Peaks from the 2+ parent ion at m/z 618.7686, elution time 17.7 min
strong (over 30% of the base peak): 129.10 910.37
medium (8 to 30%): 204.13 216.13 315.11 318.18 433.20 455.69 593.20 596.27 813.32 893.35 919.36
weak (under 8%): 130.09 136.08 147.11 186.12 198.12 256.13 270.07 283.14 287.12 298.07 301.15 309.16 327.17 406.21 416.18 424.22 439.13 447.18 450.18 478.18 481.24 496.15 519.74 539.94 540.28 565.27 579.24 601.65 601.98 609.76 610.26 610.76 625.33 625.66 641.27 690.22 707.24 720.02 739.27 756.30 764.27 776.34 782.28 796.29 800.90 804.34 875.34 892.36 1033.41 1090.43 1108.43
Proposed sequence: (pyro)-QSKPGC(cam)YDNGK
Est. probability: 0.99
Other possibilities: n/a
Mods: cyclisation to pyroglutamate on the N-terminus and carbamidomethylation on C6; Elemental formula: C51H77N15O19S; Calculated monoisotopic mass: 1235.5241 Da; Error: -1.2 ppm; Explained intensity: 88%; Cleavages seen: 9 of 10; Organism: Homo sapiens; Measured neutral mass: 1235.523 Da; Order not shown by the fragments: Q1-S2
What each peak is:
* 129.10 = y1-H2O
* 910.37 = y8
* 813.32 = y7
* 318.18 = y3
* 204.13 = y2
* 593.20 = internal PGC(cam)YD
* 893.35 = y8-NH3
* 455.69 = y8++
* 919.36 = b8
* 216.13 = internal SK
* 596.27 = y5
* 433.20 = y4
* 315.11 = internal PGC(cam)
* 147.11 = y1
* 756.30 = y6
* 309.16 = b3-H2O
* 301.15 = y3-NH3
* 130.09 = y1-NH3
* 892.36 = y8-H2O
* 327.17 = b3
* 641.27 = b6
* 707.24 = internal PGC(cam)YDN
* 424.22 = b4
* 478.18 = internal PGC(cam)Y
* 796.29 = y7-NH3
* 610.26 = precursor-NH3++
* 186.12 = y2-H2O
* 416.18 = y4-NH3
* 519.74 = y9++
* 406.21 = b4-H2O
* 136.08 = immonium Y
* 1033.41 = b9
* 198.12 = internal SK-H2O
* 739.27 = y6-NH3
* 804.34 = b7
* 776.34 = a7
* 481.24 = b5
* 447.18 = y8-NH3++
* 609.76 = precursor-H2O++
* 1090.43 = b10
* 439.13 = internal C(cam)YD
* 496.15 = internal GC(cam)YD
* 579.24 = y5-NH3

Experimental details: Source species: Homo sapiens. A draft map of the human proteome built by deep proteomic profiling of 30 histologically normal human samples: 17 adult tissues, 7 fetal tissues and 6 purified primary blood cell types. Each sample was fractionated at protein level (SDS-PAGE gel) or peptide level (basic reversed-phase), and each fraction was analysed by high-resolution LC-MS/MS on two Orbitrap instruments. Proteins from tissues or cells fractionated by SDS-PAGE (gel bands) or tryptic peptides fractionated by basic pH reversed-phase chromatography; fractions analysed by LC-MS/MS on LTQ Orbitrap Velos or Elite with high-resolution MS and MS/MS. The sample: clinical group: histologically normal; time: fetal; material: gut; extract: basic reversed-phase peptide fractionation; method: basic reversed-phase fractionation, LTQ Orbitrap Elite; fraction: 04. Acquired with HCD fragmentation.